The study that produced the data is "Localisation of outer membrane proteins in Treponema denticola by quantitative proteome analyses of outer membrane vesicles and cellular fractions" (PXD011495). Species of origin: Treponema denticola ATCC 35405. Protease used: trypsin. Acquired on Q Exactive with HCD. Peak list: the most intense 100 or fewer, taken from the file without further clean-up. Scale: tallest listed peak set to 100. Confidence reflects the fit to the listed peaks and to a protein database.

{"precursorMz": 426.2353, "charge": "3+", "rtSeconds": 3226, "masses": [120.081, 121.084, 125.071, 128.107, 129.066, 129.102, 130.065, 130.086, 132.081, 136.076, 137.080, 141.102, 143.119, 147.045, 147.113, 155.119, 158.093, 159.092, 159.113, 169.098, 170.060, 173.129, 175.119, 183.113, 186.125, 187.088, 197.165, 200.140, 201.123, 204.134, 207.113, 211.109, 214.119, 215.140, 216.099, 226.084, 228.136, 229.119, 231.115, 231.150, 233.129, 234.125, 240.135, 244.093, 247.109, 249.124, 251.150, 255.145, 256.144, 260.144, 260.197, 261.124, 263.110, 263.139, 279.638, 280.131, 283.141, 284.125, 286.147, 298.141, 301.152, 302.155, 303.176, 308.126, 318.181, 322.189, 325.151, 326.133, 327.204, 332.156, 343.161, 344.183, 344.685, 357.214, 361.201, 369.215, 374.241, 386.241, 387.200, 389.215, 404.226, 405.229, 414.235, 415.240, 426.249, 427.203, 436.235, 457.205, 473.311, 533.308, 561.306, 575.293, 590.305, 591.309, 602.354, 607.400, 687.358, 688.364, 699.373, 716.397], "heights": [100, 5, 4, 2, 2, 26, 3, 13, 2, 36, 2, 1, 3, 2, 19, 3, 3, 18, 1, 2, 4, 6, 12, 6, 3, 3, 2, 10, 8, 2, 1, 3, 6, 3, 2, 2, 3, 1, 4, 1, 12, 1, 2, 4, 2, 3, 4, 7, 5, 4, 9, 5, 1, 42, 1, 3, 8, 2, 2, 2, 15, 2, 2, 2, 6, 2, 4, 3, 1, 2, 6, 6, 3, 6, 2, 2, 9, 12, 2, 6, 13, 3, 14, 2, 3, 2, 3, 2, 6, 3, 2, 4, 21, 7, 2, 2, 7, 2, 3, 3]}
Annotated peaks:
147.113,y1
260.197,y2
374.241,y3
473.311,y4
602.354,y5
716.397,y6
186.125,b2
301.152,b3
414.235,b4
561.306,b5
129.102,y1-H2O
130.086,y1-NH3
357.214,y3-NH3
699.373,y6-NH3
169.098,b2-NH3
283.141,b3-H2O
284.125,b3-NH3
386.241,a4
533.308,a5
325.151,internal NEV-H2O
327.204,internal VNI
343.161,internal NEV
457.205,internal NEVN
120.081,F immonium
121.084,F immonium 13C
302.155,b3 13C
415.240,b4 13C
Putative peptide: KGDIFNEVNIK
Assignment confidence: 99%
PTMs: none
Theoretical neutral mass: 1275.6823 Da
Precursor mass error: +1.4 ppm
Intensity explained: 44%
Bond coverage: 9 of 10
Species: Treponema denticola
Precursor neutral mass: 1275.684 Da